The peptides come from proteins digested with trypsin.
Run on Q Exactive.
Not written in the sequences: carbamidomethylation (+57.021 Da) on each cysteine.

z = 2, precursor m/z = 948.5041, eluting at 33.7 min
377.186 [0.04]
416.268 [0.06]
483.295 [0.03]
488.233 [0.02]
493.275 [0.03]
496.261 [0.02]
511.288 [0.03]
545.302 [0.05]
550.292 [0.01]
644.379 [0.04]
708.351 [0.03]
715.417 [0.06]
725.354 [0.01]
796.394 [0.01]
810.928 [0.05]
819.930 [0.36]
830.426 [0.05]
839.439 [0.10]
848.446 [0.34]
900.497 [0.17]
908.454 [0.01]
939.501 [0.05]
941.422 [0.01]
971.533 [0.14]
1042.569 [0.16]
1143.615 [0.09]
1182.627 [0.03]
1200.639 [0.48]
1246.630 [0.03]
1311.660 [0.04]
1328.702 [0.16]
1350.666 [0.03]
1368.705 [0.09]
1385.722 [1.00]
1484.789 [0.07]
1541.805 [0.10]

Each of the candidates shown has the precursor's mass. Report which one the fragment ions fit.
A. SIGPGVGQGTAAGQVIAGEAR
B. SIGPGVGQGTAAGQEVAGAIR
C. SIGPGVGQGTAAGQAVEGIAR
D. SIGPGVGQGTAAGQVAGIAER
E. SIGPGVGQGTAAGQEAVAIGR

C; SIGPGVGQGTAAGQAVEGIAR.

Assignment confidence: firm, 99%
Peak assignments:
| m/z | ion |
|---|---|
| 416.268 | y4 |
| 483.295 | a6 |
| 493.275 | b6-H2O |
| 511.288 | b6 |
| 545.302 | y5 |
| 550.292 | b7-H2O |
| 644.379 | y6 |
| 715.417 | y7 |
| 810.928 | y18-H2O(2+) |
| 819.930 | y18(2+) |
| 839.439 | y19-H2O(2+) |
| 848.446 | y19(2+) |
| 900.497 | y9 |
| 908.454 | b11-NH3 |
| 939.501 | parent-H2O(2+) |
| 971.533 | y10 |
| 1042.569 | y11 |
| 1143.615 | y12 |
| 1182.627 | y13-H2O |
| 1200.639 | y13 |
| 1311.660 | y14-NH3 |
| 1328.702 | y14 |
| 1368.705 | y15-NH3 |
| 1385.722 | y15 |
| 1484.789 | y16 |
| 1541.805 | y17 |